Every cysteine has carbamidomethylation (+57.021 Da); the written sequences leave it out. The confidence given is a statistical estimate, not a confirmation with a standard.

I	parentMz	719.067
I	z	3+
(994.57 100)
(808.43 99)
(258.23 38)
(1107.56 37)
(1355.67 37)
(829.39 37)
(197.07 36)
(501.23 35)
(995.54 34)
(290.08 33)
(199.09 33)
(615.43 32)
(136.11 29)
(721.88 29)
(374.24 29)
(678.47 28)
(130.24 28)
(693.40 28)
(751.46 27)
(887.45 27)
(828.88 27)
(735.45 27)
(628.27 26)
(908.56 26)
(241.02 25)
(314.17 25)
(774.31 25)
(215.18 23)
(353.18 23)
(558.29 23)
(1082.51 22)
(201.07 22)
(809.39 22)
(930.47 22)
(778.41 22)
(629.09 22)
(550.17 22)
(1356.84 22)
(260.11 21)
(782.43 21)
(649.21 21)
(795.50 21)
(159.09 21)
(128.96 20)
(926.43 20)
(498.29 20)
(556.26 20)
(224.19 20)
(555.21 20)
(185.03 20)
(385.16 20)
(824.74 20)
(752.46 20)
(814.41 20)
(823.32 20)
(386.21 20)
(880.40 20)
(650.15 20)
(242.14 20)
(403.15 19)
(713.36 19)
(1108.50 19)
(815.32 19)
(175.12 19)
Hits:
#1 QLQETSITFISVGHRPTLK: 0.99
Formula: C96H159N27O29 | Share of listed intensity explained: 37% | Taxon: Trichodesmium erythraeum
Peaks accounted for: y2 at 260.11, y6 at 751.46, y7 at 808.43, y9 at 994.57, y9++ at 498.29, y10 at 1107.56, y11++ at 628.27, y12 at 1355.67, y12++ at 678.47, y14++ at 778.41, y15++ at 829.39, b2-H2O at 224.19, b3-NH3 at 353.18, b7-H2O at 782.43, precursor-H2O+++ at 713.36, y7 M+1 at 809.39, y9 M+1 at 995.54, y10 M+1 at 1108.50, y12 M+1 at 1356.84

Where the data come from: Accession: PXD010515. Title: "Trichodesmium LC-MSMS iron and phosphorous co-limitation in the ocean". In terms of species, the sample is from Trichodesmium erythraeum IMS101. The sample: strain: IMS101. The proteins had been digested by trypsin. Spectra were acquired on Orbitrap Fusion. Fragment m/z values are accurate only to about 0.5.